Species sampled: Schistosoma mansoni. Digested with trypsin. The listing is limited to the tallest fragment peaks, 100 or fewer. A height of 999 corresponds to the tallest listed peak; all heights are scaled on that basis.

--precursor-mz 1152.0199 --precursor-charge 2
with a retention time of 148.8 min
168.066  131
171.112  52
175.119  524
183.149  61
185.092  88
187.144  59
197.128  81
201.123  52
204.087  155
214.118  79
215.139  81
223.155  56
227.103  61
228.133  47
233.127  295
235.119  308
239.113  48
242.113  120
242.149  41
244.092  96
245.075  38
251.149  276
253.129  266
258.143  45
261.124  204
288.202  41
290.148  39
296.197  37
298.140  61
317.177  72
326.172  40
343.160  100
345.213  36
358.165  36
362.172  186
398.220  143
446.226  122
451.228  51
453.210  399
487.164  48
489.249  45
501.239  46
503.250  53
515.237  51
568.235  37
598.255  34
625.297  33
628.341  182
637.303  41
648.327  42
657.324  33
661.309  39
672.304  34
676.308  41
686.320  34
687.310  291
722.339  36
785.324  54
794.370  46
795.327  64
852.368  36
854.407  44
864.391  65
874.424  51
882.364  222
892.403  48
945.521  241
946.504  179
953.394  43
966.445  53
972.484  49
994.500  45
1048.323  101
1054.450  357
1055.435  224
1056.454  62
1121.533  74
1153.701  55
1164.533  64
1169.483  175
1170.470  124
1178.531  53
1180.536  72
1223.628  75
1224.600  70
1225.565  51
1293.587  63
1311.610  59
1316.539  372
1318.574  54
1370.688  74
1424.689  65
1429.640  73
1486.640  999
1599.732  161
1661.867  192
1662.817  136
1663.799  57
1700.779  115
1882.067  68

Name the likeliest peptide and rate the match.
VGGEPYTLGLFDTAGQEDYDR (prob. 99%)

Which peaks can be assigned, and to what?
175.12 [y1+], 214.12 [b3+], 244.09 [int. GGE], 290.15 [y2+], 343.16 [b4+], 362.17 [int. PYT], 453.21 [y3+], 568.24 [y4+], 686.32 [b7-H2O+], 874.42 [b9+], 882.36 [y7+], 953.39 [y8+], 1054.45 [y9+], 1169.48 [y10+], 1316.54 [y11+], 1429.64 [y12+], 1486.64 [y13+], 1599.73 [y14+], 1700.78 [y15+]

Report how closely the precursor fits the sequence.
Against the calculated m/z of 1152.0268, the error is -6.0 ppm.

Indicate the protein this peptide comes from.
Cell polarity protein (G4VC76), residues 50 to 70 (not unique: other genes encoding it, 1).

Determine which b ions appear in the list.
b3, b4 and b9.